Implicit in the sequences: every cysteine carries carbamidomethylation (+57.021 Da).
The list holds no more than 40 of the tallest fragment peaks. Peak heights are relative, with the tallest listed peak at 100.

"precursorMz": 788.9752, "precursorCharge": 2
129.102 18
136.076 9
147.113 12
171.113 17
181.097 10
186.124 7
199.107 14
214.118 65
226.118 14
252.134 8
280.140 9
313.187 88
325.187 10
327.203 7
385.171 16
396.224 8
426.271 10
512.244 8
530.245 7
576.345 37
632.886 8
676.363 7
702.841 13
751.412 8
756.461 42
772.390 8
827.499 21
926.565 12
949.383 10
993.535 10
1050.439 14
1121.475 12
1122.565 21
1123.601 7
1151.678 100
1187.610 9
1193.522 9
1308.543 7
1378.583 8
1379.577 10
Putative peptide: VNVLPQVAPPTVSKK (confident)
Mods: none; Calculated monoisotopic mass: 1575.9348 Da; Error: +0.6 ppm; Share of listed intensity explained: 70%; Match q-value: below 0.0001; Observed mass: 1575.936 Da; Residues whose order the peaks leave open: V1-N2, P5-Q6, P9-K14
Fragment annotation: [(147.113, "y1 +K"), (756.461, "y7"), (827.499, "y8 +A"), (926.565, "y9 +V"), (1151.678, "y11 +PQ"), (576.345, "y11++"), (632.886, "y12++ +L"), (214.118, "b2 +VN"), (313.187, "b3 +V"), (426.271, "b4 +L"), (129.102, "y1-H2O"), (186.124, "a2"), (171.113, "VA internal"), (181.097, "PT-H2O internal"), (199.107, "PT internal"), (226.118, "PQ internal"), (325.187, "PQV internal"), (327.203, "NVL internal"), (396.224, "PQVA internal")]

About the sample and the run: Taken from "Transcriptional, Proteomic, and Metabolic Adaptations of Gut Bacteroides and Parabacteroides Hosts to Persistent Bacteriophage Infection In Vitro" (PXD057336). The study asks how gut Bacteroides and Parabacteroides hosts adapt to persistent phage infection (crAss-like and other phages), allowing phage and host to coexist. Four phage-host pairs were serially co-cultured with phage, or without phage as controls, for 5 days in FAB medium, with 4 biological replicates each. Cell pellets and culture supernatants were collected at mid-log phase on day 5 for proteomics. The protein sample was treated with trypsin for digestion. Mass spectrometer: Orbitrap Exploris 480. Fragmentation method: HCD.